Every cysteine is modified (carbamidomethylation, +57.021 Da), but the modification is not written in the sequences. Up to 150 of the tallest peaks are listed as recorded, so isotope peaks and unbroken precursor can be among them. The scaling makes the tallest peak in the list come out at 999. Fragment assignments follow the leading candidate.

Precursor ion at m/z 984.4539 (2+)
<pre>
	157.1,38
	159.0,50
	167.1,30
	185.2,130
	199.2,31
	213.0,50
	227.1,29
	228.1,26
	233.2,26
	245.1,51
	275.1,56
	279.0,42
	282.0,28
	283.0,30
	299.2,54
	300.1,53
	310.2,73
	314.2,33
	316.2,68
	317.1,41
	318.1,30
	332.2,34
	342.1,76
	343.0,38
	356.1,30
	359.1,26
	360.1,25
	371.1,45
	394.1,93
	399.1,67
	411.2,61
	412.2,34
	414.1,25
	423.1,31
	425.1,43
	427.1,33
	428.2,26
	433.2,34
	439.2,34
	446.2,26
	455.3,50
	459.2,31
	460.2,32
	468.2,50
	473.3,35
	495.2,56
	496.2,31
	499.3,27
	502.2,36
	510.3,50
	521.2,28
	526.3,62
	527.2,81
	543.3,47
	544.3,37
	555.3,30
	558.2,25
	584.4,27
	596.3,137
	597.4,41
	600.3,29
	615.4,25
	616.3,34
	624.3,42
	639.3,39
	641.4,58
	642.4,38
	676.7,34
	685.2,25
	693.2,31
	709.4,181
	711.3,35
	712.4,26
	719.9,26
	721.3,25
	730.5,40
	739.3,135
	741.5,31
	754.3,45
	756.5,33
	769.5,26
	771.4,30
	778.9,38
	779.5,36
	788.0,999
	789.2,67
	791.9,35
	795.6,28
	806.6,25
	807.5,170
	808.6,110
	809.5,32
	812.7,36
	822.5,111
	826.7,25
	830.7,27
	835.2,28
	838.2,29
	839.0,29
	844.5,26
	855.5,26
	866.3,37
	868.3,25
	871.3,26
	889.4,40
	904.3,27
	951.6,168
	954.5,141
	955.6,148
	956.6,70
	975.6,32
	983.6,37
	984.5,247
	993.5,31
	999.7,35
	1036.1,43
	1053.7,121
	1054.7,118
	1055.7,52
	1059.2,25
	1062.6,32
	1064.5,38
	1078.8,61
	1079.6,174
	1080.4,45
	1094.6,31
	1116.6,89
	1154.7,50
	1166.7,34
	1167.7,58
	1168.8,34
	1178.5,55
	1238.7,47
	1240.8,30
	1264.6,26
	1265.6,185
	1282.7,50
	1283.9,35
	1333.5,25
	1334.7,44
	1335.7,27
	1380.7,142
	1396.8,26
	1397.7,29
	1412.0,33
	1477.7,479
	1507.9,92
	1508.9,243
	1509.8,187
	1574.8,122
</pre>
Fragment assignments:
m/z 185.2: y1
m/z 332.2: y2
m/z 596.3: y4
m/z 709.4: y5
m/z 822.5: y6
m/z 951.6: y7
m/z 1079.6: y8
m/z 1265.6: y9
m/z 1380.7: y10
m/z 1477.7: y11
m/z 739.3: y11^2+
m/z 1574.8: y12
m/z 788.0: y12^2+
m/z 279.0: b2
m/z 394.1: b3
m/z 889.4: b7
m/z 167.1: y1-H2O
m/z 314.2: y2-H2O
m/z 1062.6: y8-NH3
m/z 473.3: b4-H2O
m/z 685.2: b6-H2O
m/z 159.0: Imm-W
m/z 597.4: y4 13C
Proposed peptide: YDDPPDWQEILTYFR[+10.0083]
Probability correct: 99%
Next best: -
Mass error: -2.2 ppm; Explained intensity: 36%; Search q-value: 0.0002; Source protein: ATP-binding cassette sub-family E member 1 (ABCE1, P61221); Observed mass: 1966.893 Da; Residues whose order the peaks leave open: Y1-D2, T12-Y13

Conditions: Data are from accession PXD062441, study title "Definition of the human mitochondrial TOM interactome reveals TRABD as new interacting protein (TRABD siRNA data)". The sample comes from Homo sapiens. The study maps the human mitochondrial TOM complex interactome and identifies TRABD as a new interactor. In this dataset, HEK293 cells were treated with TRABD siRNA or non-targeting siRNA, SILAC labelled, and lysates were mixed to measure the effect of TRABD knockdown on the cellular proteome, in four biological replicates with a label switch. Recorded for this sample: strain: HEK293 Flp-In T-REx; material: whole cell lysate; medium: SILAC DMEM high glucose with 10% dialyzed FBS; time: 72 h after siRNA transfection; silac mix: TRABD siRNA versus non-targeting siRNA. Proteolysis: trypsin. The instrument in this experiment was Orbitrap Ascend; ions were fragmented by HCD. Fragment tolerance: 0.5 m/z.